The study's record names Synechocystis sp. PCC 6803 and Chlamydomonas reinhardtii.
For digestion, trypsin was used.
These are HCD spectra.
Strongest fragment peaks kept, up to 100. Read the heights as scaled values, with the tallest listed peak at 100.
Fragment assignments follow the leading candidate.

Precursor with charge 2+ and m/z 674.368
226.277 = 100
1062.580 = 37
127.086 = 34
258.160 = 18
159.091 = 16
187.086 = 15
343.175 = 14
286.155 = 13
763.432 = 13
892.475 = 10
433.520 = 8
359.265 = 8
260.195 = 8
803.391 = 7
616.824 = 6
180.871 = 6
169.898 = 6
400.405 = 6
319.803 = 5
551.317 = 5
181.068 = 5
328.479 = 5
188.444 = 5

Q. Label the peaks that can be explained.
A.
mz,ion
260.195,y2 +LK
359.265,y3 +V
763.432,y7
892.475,y8 +E
1062.580,y10 +GL
286.155,b2 +VW
343.175,b3 +G
258.160,a2
159.091,imm. W

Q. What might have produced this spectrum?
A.
1. VWGLEGEAFVLK [very high, 99%]

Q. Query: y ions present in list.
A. y2, y3, y7, y8 and y10.

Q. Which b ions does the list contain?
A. b2 and b3.

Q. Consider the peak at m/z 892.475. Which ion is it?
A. Ion y8 is the peak at m/z 892.475: the last 8 residues (EGEAFVLK), charge 1+.